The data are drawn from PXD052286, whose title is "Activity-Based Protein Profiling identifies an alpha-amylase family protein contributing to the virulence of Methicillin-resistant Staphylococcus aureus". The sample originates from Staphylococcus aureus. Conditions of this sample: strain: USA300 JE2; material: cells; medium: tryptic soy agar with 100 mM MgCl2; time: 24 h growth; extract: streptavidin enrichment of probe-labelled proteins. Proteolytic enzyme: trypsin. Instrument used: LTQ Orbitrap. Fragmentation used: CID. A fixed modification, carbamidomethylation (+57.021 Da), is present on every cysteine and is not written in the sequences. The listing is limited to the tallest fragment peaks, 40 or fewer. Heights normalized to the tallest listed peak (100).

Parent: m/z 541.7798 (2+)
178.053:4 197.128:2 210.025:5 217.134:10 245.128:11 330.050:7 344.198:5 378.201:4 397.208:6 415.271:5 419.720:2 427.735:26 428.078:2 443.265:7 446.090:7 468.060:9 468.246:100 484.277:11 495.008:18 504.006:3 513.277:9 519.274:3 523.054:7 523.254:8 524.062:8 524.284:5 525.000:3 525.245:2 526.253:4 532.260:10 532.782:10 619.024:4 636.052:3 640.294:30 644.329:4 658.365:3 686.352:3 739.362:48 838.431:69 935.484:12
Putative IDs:
- FPVVNESYK | 0.99
PTMs: none | Monoisotopic mass: 1081.5444 Da | Precursor error: +0.6 ppm | Backbone bonds with an ion: 6 of 8 | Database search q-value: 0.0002 | Observed mass: 1081.545 Da
Assignments: 468.25 y8++; 838.43 y7+; 739.36 y6+; 640.29 y5+; 935.48 y8+; 245.13 b2+; 217.13 a2+; 443.27 b4+; 397.21 y3+; 415.27 a4+; 344.20 b3+; 526.25 y4+; 686.35 b6+; 197.13 int. PV; 419.72 y7++